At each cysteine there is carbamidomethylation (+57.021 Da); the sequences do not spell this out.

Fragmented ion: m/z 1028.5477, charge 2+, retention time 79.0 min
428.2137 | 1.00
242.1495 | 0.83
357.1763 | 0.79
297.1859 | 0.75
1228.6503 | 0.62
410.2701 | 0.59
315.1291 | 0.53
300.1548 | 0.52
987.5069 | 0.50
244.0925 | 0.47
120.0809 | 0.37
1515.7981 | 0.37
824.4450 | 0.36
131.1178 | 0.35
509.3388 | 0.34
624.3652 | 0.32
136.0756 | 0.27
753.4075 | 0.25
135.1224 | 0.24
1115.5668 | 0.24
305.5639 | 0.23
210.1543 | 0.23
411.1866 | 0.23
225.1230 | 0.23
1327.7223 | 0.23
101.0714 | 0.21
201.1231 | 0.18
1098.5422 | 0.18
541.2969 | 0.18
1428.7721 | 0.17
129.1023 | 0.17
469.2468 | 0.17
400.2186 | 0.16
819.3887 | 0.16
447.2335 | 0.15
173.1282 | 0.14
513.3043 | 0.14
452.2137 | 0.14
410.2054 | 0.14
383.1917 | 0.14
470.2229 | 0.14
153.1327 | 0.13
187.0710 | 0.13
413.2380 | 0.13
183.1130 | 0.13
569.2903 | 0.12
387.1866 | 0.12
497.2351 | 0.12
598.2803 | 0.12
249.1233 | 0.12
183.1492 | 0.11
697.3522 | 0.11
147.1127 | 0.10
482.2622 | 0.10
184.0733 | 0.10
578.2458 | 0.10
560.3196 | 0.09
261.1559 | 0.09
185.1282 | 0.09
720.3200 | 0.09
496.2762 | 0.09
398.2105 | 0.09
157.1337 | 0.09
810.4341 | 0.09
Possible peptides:
1. IQDALSTVLQYAEDVLSGK[Label:13C(6)] - 99%
Chemical formula: C84[13C]6H148N22O32
Calculated mass: 2055.0831 Da
Precursor error: -1.1 ppm
Bonds covered: 17 of 18
Protein: Eukaryotic translation initiation factor 3 subunit F (Eif3f, Q9DCH4)
Residues: 283-301
Organism: Mus musculus
Neutral mass: 2055.081 Da
Order not fixed by the main ion series: I1-Q2
Peak assignments:
428.2137 | 1.00 (b4)
242.1495 | 0.83 (b2)
357.1763 | 0.79 (b3)
297.1859 | 0.75 (y3)
1228.6503 | 0.62 (y11)
410.2701 | 0.59 (y4)
315.1291 | 0.53 (int QDA)
300.1548 | 0.52 (int DAL)
987.5069 | 0.50 (y9)
244.0925 | 0.47 (int QD)
120.0809 | 0.37 (?)
1515.7981 | 0.37 (y14)
824.4450 | 0.36 (y8)
131.1178 | 0.35 (?)
509.3388 | 0.34 (y5)
624.3652 | 0.32 (y6)
136.0756 | 0.27 (immonium Y)
753.4075 | 0.25 (y7)
135.1224 | 0.24 (y1-H2O)
1115.5668 | 0.24 (y10)
305.5639 | 0.23 (?)
210.1543 | 0.23 (y2)
411.1866 | 0.23 (b4-NH3)
225.1230 | 0.23 (b2-NH3)
1327.7223 | 0.23 (y12)
101.0714 | 0.21 (immonium Q)
201.1231 | 0.18 (int LS)
1098.5422 | 0.18 (y10-NH3)
541.2969 | 0.18 (b5)
1428.7721 | 0.17 (y13)
129.1023 | 0.17 (?)
469.2468 | 0.17 (?)
400.2186 | 0.16 (a4)
819.3887 | 0.16 (?)
447.2335 | 0.15 (?)
173.1282 | 0.14 (int LS-CO)
513.3043 | 0.14 (a5)
452.2137 | 0.14 (?)
410.2054 | 0.14 (b4-H2O)
383.1917 | 0.14 (?)
470.2229 | 0.14 (?)
153.1327 | 0.13 (y1)
187.0710 | 0.13 (int DA)
413.2380 | 0.13 (?)
183.1130 | 0.13 (int LS-H2O)
569.2903 | 0.12 (?)
387.1866 | 0.12 (int DALS)
497.2351 | 0.12 (?)
598.2803 | 0.12 (?)
249.1233 | 0.12 (?)
183.1492 | 0.11 (?)
697.3522 | 0.11 (?)
147.1127 | 0.10 (?)
482.2622 | 0.10 (?)
184.0733 | 0.10 (?)
578.2458 | 0.10 (?)
560.3196 | 0.09 (?)
261.1559 | 0.09 (?)
185.1282 | 0.09 (int AL)
720.3200 | 0.09 (?)
496.2762 | 0.09 (?)
398.2105 | 0.09 (?)
157.1337 | 0.09 (int AL-CO)
810.4341 | 0.09 (b8-H2O)

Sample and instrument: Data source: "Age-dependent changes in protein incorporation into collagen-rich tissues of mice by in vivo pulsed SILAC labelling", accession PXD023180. Organism of origin: Mus musculus. Sample details: treatment: pulsed SILAC heavy lysine diet. Proteins were proteolysed with trypsin. Which fragmentation method? HCD.